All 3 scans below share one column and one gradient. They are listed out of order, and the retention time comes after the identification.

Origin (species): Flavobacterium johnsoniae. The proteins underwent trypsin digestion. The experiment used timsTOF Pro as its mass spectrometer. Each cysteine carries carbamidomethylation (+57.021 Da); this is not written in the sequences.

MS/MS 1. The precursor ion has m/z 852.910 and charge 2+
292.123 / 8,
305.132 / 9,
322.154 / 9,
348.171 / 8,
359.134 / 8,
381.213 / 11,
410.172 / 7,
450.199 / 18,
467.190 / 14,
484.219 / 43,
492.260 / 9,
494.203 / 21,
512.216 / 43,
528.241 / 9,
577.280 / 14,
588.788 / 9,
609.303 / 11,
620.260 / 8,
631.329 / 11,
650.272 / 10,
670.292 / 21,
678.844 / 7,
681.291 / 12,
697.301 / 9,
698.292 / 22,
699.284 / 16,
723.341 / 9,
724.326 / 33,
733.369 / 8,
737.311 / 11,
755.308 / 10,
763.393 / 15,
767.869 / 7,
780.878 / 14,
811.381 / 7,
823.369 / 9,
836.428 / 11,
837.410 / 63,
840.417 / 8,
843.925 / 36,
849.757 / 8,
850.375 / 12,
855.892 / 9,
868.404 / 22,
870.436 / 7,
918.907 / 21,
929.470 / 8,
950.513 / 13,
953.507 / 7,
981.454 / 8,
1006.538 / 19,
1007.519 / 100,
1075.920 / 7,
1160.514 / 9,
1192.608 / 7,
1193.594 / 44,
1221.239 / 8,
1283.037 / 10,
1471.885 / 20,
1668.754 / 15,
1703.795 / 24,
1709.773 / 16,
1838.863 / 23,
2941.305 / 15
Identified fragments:
- 381.21: y3
- 484.22: a5
- 494.20: b5-18
- 512.22: b5
- 588.79: y10-17(2+)
- 609.30: y5
- 678.84: y11(2+)
- 698.29: b6
- 724.33: y6
- 737.31: b7-18
- 755.31: b7
- 780.88: y13(2+)
- 837.41: y7
- 850.38: b8-18
- 868.40: b8
- 1007.52: y9
- 1193.59: y10
Candidate sequences: {"SGFGYWGILN[Deamidated]NNAYK": "85%", "SGFGYWGILNNN[Deamidated]AYK": "5%", "SGFGYWGILNN[Deamidated]NAYK": "5%"}
Eluted at 47.9 min

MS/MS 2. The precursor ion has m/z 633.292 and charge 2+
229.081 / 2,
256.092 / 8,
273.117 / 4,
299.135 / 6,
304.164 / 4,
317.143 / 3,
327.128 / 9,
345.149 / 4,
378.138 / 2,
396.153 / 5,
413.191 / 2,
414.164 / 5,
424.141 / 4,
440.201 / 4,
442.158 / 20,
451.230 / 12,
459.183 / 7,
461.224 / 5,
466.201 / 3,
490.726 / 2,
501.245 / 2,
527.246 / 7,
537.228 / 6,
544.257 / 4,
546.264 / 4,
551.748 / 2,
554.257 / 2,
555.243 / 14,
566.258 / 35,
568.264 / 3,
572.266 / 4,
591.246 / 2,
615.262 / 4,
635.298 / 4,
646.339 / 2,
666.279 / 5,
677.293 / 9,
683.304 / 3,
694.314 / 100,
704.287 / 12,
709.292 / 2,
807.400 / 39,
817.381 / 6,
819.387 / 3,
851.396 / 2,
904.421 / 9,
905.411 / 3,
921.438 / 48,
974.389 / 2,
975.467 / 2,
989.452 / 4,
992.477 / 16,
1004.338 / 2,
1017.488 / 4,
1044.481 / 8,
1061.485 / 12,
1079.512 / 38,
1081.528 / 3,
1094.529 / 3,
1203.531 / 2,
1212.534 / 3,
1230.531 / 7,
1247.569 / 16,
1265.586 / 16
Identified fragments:
- 256.09: b3-18
- 273.12: internal SAN
- 304.16: y2
- 327.13: b4-18
- 442.16: b5-17
- 451.23: y3
- 459.18: b5
- 461.22: y7(2+)
- 554.26: b6-18
- 555.24: b6-17
- 566.26: y4
- 572.27: b6
- 677.29: y5-17
- 683.30: b7-17
- 694.31: y5
- 807.40: y6
- 904.42: y7-17
- 921.44: y7
- 992.48: y8
- 1079.51: y9
Candidate sequences: {"GESANLQDFER": "99%"}
Eluted at 25.6 min

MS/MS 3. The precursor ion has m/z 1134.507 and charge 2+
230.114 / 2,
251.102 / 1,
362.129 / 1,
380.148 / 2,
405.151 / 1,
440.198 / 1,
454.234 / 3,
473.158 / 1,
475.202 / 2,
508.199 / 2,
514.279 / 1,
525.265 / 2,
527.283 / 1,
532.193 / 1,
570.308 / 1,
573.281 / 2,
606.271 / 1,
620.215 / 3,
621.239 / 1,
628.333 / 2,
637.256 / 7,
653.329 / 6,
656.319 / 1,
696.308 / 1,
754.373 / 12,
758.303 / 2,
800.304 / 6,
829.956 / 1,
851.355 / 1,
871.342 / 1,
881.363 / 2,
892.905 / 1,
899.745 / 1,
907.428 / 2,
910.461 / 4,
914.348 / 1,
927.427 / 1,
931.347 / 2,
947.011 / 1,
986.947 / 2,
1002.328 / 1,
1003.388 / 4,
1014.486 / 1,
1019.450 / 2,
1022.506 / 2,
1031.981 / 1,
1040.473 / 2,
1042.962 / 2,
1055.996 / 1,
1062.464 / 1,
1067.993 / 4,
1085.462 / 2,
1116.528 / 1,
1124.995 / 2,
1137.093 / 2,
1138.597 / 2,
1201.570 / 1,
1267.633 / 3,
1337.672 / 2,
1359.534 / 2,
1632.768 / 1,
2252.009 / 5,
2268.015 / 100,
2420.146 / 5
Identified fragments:
- 251.10: a2
- 362.13: b3-18
- 380.15: b3
- 454.23: y4
- 508.20: b4
- 525.27: y5
- 620.22: b5-17
- 637.26: b5
- 653.33: y6
- 754.37: y7
- 800.30: b6
- 910.46: y9
- 931.35: b7
- 986.95: y18-17(2+)
- 1067.99: y19-18(2+)
- 1337.67: y13
- 2268.02: precursor
Candidate sequences: {"N[Deamidated]YTQEYMADQLGVTQAGYSK": "95%"}
Eluted at 39.6 min